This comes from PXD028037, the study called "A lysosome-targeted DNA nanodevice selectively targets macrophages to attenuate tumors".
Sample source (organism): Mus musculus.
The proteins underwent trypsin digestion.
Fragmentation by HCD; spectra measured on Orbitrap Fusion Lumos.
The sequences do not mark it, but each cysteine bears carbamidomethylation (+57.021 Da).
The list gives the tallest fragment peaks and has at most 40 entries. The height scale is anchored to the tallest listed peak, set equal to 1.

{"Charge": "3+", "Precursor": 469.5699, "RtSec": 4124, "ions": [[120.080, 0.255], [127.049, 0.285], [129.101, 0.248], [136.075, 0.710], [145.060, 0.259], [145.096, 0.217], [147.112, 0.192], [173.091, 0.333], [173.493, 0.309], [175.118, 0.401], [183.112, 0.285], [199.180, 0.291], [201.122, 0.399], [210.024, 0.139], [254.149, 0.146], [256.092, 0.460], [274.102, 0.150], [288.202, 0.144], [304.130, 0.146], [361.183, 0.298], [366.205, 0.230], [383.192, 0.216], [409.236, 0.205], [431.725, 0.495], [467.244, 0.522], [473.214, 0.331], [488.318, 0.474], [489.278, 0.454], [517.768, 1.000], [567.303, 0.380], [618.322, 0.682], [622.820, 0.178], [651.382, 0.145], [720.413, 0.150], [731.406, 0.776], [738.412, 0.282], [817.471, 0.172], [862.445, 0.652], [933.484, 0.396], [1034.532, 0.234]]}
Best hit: GSEVTAMLEKGER, almost certain, 99%
Calculated mass: 1405.6871 Da
Intensity explained: 68%
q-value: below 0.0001
Protein: Tyrosine-protein kinase SYK (Syk, P48025)
Organism: Mus musculus
Neutral mass: 1405.688 Da
Stretches of unproven order: G1-S2, G11-E12
Ions assigned:
  127.049 b2-H2O
  145.060 b2
  145.096 TA-CO internal
  173.091 TA internal
  175.118 y1
  183.112 VT-H2O internal
  201.122 VT internal
  256.092 b3-H2O
  274.102 b3
  304.130 TAM internal
  361.183 y3
  366.205 y6²⁺
  431.725 y7²⁺
  467.244 y8²⁺
  489.278 y4
  517.768 y9²⁺
  567.303 y10²⁺
  618.322 y5
  622.820 y11-H2O²⁺
  731.406 y6
  862.445 y7
  933.484 y8
  1034.532 y9